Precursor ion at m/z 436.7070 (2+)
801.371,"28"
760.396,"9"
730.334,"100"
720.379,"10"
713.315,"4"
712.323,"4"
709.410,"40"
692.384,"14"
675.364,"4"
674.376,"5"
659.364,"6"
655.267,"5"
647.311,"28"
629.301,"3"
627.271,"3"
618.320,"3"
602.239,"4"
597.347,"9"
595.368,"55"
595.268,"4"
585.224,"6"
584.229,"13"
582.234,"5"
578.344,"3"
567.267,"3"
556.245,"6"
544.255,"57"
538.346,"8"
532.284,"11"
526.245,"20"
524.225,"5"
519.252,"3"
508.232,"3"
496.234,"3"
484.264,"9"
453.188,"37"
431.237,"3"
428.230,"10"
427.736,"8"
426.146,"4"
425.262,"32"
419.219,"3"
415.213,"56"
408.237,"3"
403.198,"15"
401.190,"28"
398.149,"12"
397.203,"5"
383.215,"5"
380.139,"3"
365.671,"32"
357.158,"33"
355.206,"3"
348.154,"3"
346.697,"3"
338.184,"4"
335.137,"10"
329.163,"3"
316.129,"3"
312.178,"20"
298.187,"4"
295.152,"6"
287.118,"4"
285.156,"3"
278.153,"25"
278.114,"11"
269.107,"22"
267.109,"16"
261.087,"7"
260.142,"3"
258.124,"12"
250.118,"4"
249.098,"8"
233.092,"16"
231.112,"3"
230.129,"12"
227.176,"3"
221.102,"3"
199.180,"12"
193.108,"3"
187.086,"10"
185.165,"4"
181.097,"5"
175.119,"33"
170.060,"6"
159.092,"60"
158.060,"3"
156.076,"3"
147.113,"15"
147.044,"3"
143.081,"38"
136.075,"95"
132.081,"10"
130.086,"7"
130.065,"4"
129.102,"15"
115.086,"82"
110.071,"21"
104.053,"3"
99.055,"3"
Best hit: AAWEHMK
Conf.: 99%
Calculated monoisotopic mass: 871.4011 Da; Backbone bonds with an ion: 6 of 6; Precursor neutral mass: 871.399 Da
Peaks accounted for:
104.053 imm(M)
110.071 imm(H)
115.086 a2
129.102 y1-H2O
130.086 y1-NH3
143.081 b2
147.113 y1
159.092 imm(W)
230.129 int AW-CO
249.098 int EH-H2O
258.124 int AW
260.142 y2-H2O
267.109 int EH
269.107 int HM
278.153 y2
316.129 int WE
329.163 b3
357.158 y5-NH3^2
365.671 y5^2
380.139 int EHM-H2O
397.203 y3-H2O
398.149 int EHM
401.190 y6^2
415.213 y3
453.188 int WEH
524.225 int AWEH
526.245 y4-H2O
544.255 y4
567.267 a5
584.229 int WEHM
595.268 b5
712.323 y5-H2O
713.315 y5-NH3
730.334 y5
801.371 y6
Likely co-fragmented peptide: YNGLIHR (2+, m/z 436.74): y1 175.119, b2 278.114, y2 312.178, b3 335.137, y3 425.262, y4 538.346, y5 595.368, y6 709.410

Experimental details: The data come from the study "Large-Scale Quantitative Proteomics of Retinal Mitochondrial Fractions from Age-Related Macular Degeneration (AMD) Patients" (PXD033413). The sample was taken from Homo sapiens. The sample: material: retinal pigment epithelium, organelle-enriched fraction; clinical group: early AMD (Minnesota Grading System stage 2). The peptides come from proteins digested with trypsin. Measurements were performed with Orbitrap Fusion Lumos as the instrument.